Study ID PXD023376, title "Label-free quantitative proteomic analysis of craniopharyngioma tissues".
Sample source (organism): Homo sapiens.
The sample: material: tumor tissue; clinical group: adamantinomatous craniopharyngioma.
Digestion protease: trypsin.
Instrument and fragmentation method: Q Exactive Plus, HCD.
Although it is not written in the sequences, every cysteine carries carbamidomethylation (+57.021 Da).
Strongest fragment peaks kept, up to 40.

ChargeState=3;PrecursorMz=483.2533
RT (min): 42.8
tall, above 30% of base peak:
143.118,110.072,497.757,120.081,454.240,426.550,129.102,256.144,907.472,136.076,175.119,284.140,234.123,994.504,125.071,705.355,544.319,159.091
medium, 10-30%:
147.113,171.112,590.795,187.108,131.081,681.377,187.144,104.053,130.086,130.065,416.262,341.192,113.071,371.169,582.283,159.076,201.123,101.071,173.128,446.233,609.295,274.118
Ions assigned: {"175.119": "y1 +R", "416.262": "y3 +LQ", "544.319": "y4 +Q", "681.377": "y5 +H", "341.192": "y5++", "907.472": "y7 +PE", "994.504": "y8 +S", "497.757": "y8++", "590.795": "y9++ +W", "426.550": "y10+++ +P", "171.112": "b2 +AV", "454.240": "b4 +PW", "582.283": "y9-NH3++", "143.118": "a2", "256.144": "internal PW-CO", "274.118": "internal WS", "284.140": "internal PW", "371.169": "internal PWS", "101.071": "imm. Q", "110.072": "imm. H", "159.091": "imm. W"}
Candidates, best first:
1. AVPWSPEHQLQR - 99%
Modifications: none | Error: +0.9 ppm | Protein: Amine oxidase [copper-containing] 3 (AOC3, Q16853) | Residues: 550-561 | Taxon: Homo sapiens | Specificity: one end was not made by the enzyme